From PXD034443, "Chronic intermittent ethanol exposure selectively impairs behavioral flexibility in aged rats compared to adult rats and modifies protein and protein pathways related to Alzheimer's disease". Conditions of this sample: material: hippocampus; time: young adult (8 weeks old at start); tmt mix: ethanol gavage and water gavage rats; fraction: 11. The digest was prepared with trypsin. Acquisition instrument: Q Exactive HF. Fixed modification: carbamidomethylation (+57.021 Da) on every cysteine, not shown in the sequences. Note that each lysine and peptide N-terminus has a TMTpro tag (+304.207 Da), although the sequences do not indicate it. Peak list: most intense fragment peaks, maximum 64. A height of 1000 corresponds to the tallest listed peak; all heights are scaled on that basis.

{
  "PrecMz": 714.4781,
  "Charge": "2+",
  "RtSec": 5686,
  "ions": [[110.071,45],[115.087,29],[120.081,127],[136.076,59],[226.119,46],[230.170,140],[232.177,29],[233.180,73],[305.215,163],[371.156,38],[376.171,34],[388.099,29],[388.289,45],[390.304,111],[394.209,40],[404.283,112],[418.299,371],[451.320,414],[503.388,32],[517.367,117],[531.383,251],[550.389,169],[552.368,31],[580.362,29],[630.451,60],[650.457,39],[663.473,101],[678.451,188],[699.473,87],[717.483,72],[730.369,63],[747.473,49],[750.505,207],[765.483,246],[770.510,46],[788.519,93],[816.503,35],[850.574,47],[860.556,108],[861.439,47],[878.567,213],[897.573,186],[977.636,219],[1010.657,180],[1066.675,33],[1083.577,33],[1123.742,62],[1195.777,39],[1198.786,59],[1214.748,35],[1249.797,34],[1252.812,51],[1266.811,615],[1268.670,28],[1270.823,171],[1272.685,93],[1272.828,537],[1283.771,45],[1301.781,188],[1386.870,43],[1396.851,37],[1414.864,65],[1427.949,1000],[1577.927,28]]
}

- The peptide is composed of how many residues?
  Length: 7 residues.

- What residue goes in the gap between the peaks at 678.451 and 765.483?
  The gap comes to 87.032. The residue that fits is serine (S), residue mass 87.032.

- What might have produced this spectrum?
  LLFSLVK (0.99)

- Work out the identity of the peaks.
    451.320 y1
  550.389 y2
  663.473 y3
  750.505 y4
  897.573 y5
  1010.657 y6
  418.299 b1
  531.383 b2
  678.451 b3
  765.483 b4
  878.567 b5
  977.636 b6
  747.473 b4-H2O
  860.556 b5-H2O
  390.304 a1
  503.388 a2
  650.457 a3
  850.574 a5
  1427.949 p
  120.081 immonium F
  305.215 whole tag

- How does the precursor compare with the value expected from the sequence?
  m/z calculated: 714.4777. Resulting error: +0.5 ppm.

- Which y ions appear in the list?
  y1, y2, y3, y4, y5 and y6.

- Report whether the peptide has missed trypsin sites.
  Missed sites: 0.